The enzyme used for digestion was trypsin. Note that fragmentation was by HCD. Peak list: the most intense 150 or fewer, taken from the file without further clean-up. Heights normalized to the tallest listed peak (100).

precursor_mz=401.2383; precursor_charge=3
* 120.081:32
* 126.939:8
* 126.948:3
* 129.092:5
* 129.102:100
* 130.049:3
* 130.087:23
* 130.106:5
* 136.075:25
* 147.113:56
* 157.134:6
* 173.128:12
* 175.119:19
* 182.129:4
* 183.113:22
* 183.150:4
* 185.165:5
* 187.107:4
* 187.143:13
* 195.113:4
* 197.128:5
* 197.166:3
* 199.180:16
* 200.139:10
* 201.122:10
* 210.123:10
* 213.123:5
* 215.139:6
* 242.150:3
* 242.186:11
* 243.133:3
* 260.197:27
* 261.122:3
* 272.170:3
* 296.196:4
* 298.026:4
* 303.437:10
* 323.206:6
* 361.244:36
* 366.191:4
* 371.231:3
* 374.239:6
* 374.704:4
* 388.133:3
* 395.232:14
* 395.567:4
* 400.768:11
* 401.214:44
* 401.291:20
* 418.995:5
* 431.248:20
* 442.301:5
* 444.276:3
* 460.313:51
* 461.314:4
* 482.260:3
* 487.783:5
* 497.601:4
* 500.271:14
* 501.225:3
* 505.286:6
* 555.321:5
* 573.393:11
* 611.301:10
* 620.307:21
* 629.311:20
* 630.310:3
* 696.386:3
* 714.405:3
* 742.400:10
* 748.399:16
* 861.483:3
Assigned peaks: 147.113 -> y1, 260.197 -> y2, 361.244 -> y3, 460.313 -> y4, 573.393 -> y5, 242.186 -> b2, 371.231 -> b3, 500.271 -> b4, 629.311 -> b5, 742.400 -> b6, 129.102 -> y1-H2O, 130.087 -> y1-NH3, 442.301 -> y4-H2O, 482.260 -> b4-H2O, 611.301 -> b5-H2O, 714.405 -> a6, 395.232 -> parent-H2O^3+, 388.133 -> int(EEE), 130.106 -> y1-H2O isotope, 395.567 -> parent-H2O^3+ isotope, 461.314 -> y4 isotope, 630.310 -> b5 isotope
ID: KIEEEIVTLK (prob. 99%)
PTMs: none
Molecular formula: C54H96N12O18
Error: -2.9 ppm
Measured neutral mass: 1200.693 Da
Order taken from the database: K1-I2